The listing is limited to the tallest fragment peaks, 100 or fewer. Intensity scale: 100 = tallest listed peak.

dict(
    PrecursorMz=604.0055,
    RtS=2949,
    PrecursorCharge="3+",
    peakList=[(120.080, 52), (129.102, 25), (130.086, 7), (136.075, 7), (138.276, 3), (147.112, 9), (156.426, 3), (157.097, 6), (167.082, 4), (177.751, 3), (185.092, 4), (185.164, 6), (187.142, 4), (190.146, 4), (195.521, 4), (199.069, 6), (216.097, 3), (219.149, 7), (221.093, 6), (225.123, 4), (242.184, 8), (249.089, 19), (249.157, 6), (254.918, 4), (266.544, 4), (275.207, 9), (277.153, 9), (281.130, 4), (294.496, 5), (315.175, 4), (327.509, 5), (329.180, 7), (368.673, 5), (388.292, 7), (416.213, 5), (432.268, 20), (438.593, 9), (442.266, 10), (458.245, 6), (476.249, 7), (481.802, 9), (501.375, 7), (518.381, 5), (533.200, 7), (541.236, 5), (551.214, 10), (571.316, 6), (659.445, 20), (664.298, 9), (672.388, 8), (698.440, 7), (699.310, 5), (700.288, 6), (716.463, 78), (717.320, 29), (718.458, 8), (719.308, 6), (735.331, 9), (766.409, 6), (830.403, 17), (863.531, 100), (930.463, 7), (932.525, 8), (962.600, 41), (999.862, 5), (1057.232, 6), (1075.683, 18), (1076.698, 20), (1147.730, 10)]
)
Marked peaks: 120.080 [Imm-F]; 129.102 [y1-H2O]; 130.086 [y1-NH3]; 147.112 [y1]; 185.092 [b2-CH4SO]; 216.097 [int. TN]; 221.093 [a2]; 242.184 [int. LK]; 249.089 [b2]; 275.207 [y2]; 329.180 [int. TNL]; 388.292 [y3]; 416.213 [int. STNL]; 432.268 [y8++]; 481.802 [y9++]; 501.375 [y4]; 533.200 [b5-H2O]; 551.214 [b5]; 659.445 [y6]; 664.298 [b6]; 716.463 [y7]; 717.320 [b7-H2O]; 735.331 [b7]; 830.403 [b8-H2O]; 863.531 [y8]; 930.463 [b9-NH3]; 962.600 [y9]; 1075.683 [y10]
First choice: M(+15.99)TSTNLALVFGSALLKK (0.99)
Modifications: oxidation on M1 | Monoisotopic mass: 1809.0070 Da | Precursor error: -6.8 ppm | Share of listed intensity explained: 68% | Backbone bonds with an ion: 12 of 16 | From protein: Rho GTPase-activating protein 36 (ARHGAP36, Q6ZRI8) | Residues: 374-390 | Species: Homo sapiens | Precursor neutral mass: 1808.995 Da | Order not fixed by the main ion series: M1-T2, S3-N5, S12-A13

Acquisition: Material from Homo sapiens was analysed. The enzyme used for digestion was trypsin. Method used for fragmentation: HCD.